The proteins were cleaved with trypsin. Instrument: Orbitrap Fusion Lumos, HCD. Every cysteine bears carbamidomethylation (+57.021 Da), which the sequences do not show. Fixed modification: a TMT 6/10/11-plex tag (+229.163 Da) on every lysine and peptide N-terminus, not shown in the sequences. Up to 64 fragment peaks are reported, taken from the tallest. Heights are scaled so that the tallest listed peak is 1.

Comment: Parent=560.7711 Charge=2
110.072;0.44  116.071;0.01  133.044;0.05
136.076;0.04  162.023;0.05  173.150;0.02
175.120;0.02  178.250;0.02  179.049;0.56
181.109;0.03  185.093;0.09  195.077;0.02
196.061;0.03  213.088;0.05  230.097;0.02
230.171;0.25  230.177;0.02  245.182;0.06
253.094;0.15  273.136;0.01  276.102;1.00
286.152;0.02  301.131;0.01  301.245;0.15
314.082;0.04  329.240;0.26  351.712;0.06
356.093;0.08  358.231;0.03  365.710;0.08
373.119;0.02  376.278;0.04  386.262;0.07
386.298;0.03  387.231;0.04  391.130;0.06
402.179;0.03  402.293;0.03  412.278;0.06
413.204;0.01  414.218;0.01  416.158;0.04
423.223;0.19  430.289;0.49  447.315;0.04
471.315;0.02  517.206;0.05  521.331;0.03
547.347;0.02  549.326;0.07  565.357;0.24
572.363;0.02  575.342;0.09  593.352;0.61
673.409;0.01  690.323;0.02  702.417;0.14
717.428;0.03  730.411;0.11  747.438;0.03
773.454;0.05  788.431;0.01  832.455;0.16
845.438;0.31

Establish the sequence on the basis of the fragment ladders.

In neutral form, the 2+ precursor at m/z 560.7711 has a mass of 1119.528 Da.

y ions in order from the C-terminus, measured from water plus a proton (19.018):
y1 179.049: +160.031 = C(+57.02)
y2 276.102: +97.053 = P
y3 391.130: +115.028 = D
Intact peptide (MH+) less the final y ion: 729.40 = an unread stretch

b ions, from the N-terminus, starting at a proton (1.007):
b1 329.240: +328.233 = V with the terminal +229.16
b2 430.289: +101.049 = T
b3 593.352: +163.063 = Y
b4 730.411: +137.059 = H
b5 845.438: +115.027 = D
MH+ - H2O - last b ion: 257.09 = a gap, perhaps C(+57.02) + P, or E + Q

The matching peptide is VTYHDPC; 1119.522 Da is its calculated mass.

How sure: almost certain, 98%
Peaks accounted for: Imm-H = 110.07, Imm-C(cam) = 133.04, Imm-Y = 136.08, y1 = 179.05, int(DP-CO) = 185.09, int(DP) = 213.09, whole tag = 230.17, int(HD) = 253.09, int(YH-CO) = 273.14, y2 = 276.10, int(YH) = 301.13, a1 = 301.25, b1 = 329.24, b4++ = 365.71, y3-H2O = 373.12, y3 = 391.13, int(TYH) = 402.18, a2 = 402.29, b2-H2O = 412.28, b5-H2O++ = 414.22, int(YHD) = 416.16, b5++ = 423.22, b2 = 430.29, int(TYHD) = 517.21, a3 = 565.36, b3-H2O = 575.34, b3 = 593.35, a4 = 702.42, b4 = 730.41, b5 = 845.44